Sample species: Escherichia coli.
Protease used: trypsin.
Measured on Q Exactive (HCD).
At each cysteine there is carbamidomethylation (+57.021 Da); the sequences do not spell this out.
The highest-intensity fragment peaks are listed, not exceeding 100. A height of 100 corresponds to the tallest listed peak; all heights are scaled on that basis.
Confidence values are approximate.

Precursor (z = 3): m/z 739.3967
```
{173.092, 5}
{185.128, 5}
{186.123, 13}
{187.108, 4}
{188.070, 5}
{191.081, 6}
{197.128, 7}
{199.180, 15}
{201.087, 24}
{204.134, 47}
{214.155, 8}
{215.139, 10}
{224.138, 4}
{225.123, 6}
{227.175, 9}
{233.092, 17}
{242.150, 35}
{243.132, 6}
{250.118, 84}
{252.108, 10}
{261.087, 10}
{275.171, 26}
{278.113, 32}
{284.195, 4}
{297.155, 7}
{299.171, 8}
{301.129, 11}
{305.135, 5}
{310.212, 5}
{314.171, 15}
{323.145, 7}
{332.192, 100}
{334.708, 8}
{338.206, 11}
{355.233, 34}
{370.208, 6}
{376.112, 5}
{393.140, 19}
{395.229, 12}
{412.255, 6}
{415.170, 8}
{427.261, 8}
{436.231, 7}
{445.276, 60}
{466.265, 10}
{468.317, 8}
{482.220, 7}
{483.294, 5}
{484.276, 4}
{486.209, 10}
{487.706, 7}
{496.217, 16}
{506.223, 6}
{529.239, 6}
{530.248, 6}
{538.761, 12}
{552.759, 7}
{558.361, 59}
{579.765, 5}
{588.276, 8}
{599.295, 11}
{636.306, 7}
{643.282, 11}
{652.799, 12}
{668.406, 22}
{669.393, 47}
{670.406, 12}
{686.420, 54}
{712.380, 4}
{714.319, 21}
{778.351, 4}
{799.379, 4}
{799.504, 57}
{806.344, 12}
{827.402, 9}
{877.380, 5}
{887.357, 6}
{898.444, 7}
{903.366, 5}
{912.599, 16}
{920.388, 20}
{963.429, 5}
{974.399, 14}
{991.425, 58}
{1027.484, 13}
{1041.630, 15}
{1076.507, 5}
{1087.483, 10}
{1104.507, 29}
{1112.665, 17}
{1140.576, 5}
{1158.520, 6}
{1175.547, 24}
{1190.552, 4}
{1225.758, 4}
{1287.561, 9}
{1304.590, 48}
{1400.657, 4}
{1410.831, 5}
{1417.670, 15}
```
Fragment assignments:
| m/z | ion |
|---|---|
| 204.134 | y(2) +GK |
| 275.171 | y(3) +A |
| 332.192 | y(4) +G |
| 445.276 | y(5) +L |
| 558.361 | y(6) +L |
| 686.420 | y(7) +Q |
| 799.504 | y(8) +I |
| 1041.630 | y(10) +EL |
| 1112.665 | y(11) +A |
| 1225.758 | y(12) +L |
| 1410.831 | y(14) +NA |
| 278.113 | b(2) +NY |
| 393.140 | b(3) +D |
| 506.223 | b(4) +I |
| 806.344 | b(6) +YH |
| 920.388 | b(7) +N |
| 991.425 | b(8) +A |
| 496.217 | b(8)^2 |
| 1104.507 | b(9) +L |
| 552.759 | b(9)^2 |
| 1175.547 | b(10) +A |
| 588.276 | b(10)^2 |
| 1304.590 | b(11) +E |
| 652.799 | b(11)^2 |
| 1417.670 | b(12) +L |
| 186.123 | y(2)-H2O |
| 187.108 | y(2)-NH3 |
| 669.393 | y(7)-NH3 |
| 261.087 | b(2)-NH3 |
| 376.112 | b(3)-NH3 |
| 903.366 | b(7)-NH3 |
| 974.399 | b(8)-NH3 |
| 487.706 | b(8)-NH3^2 |
| 1087.483 | b(9)-NH3 |
| 1158.520 | b(10)-NH3 |
| 579.765 | b(10)-NH3^2 |
| 1287.561 | b(11)-NH3 |
| 1400.657 | b(12)-NH3 |
| 250.118 | a(2) |
| 778.351 | a(6) |
| 963.429 | a(8) |
| 173.092 | int. AE-CO |
| 185.128 | int. AL |
| 199.180 | int. LI-CO |
| 201.087 | int. AE |
| 214.155 | int. IQ-CO |
| 215.139 | int. EL-CO |
| 225.123 | int. EL-H2O |
| 227.175 | int. LI |
| 242.150 | int. IQ |
| 243.132 | int. EL |
| 252.108 | int. HN |
| 284.195 | int. LLG |
| 299.171 | int. NAL |
| 301.129 | int. YH |
| 314.171 | int. LAE |
| 323.145 | int. HNA |
| 355.233 | int. LIQ |
| 370.208 | int. NALA |
| 412.255 | int. QLLG |
| 415.170 | int. YHN |
| 436.231 | int. HNAL |
| 468.317 | int. LIQL |
| 484.276 | int. ELIQ |
| 486.209 | int. YHNA |
| 529.239 | int. DIYH |
What it could be:
1. NYDIYHNALAELIQLLGAGK - 0.99
Formula: C101H158N26O30
Calculated mass: 2215.1637 Da
Cleavages seen: 16 of 19
From protein: Methyl-accepting chemotaxis protein I (tsr, P02942)
Location: 128-147
Order taken from the database: N1-Y2, Y5-H6, G19-K20